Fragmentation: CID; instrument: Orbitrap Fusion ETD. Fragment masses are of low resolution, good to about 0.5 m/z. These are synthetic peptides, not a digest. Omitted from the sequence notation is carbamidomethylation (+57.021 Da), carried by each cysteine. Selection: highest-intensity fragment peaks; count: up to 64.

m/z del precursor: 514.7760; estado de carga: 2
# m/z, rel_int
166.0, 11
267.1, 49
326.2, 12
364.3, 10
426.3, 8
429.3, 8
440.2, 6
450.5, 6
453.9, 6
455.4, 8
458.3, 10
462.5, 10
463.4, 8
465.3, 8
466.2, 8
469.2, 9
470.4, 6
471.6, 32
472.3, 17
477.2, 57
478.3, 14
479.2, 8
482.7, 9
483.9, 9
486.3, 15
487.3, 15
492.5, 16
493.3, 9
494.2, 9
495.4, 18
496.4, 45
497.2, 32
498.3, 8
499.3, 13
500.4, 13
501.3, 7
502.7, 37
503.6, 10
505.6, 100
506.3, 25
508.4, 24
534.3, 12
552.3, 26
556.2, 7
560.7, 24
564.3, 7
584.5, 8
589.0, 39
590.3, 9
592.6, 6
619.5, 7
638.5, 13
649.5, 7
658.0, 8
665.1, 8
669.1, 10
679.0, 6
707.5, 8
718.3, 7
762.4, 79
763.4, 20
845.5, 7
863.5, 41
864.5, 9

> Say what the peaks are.
166.0: y1+
267.1: y2+
364.3: b3+
458.3: y8++
465.3: b4+
477.2: y4+
478.3: y4+ isotope
505.6: parent-H2O++
534.3: b5-H2O+
552.3: b5+
564.3: y5+
649.5: b6+
762.4: b7+
763.4: b7+ isotope
845.5: b8-H2O+
863.5: b8+
864.5: b8+ isotope

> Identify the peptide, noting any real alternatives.
LHLTSPITM(+15.99)
Probability: 99%

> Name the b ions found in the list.
b3, b4, b5, b6, b7 and b8.

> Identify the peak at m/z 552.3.
You are looking at b5+ at m/z 552.3, which corresponds to the first 5 residues (LHLTS), charge 1+.